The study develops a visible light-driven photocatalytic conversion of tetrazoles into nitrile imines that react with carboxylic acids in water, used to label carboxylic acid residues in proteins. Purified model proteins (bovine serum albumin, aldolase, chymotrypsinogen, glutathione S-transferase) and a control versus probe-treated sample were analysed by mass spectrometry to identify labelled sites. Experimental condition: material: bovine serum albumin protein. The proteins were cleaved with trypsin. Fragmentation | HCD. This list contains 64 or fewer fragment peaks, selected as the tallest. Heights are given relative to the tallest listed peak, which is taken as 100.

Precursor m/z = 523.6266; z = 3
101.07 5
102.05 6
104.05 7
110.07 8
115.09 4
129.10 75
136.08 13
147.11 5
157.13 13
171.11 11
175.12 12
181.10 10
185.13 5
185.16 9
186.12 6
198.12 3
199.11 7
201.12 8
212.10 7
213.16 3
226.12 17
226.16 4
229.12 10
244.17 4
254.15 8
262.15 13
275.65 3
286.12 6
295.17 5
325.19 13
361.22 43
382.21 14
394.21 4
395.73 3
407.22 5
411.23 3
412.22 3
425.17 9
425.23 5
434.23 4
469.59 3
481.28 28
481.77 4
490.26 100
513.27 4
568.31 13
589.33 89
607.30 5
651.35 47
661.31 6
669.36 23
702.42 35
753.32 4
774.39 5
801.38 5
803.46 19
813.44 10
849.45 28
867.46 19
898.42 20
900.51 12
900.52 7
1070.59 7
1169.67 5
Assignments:
175.12  y1+ +R
262.15  y2+ +S
361.22  y3+ +V
490.26  y4+ +E
589.33  y5+ +V
295.17  y5++
702.42  y6+ +L
803.46  y7+ +T
900.51  y8+ +P
254.15  b2+ +(+57.02)-VP
382.21  b3+ +Q
481.28  b4+ +V
568.31  b5+ +S
669.36  b6+ +T
867.46  b8+ +PT
1070.59  y10-H2O+
651.35  b6-H2O+
849.45  b8-H2O+
129.10  a1+
226.16  a2+
171.11  int. TP-CO
181.10  int. TP-H2O
185.16  int. LV-CO
198.12  int. PQ-CO
199.11  int. TP
201.12  int. VE-CO
213.16  int. LV
226.12  int. PQ
229.12  int. VE
325.19  int. PQV
412.22  int. PQVS
513.27  int. PQVST
101.07  immonium Q
102.05  immonium E
Top candidate: (+57.02)-VPQVSTPTLVEVSR
Conf.: 75%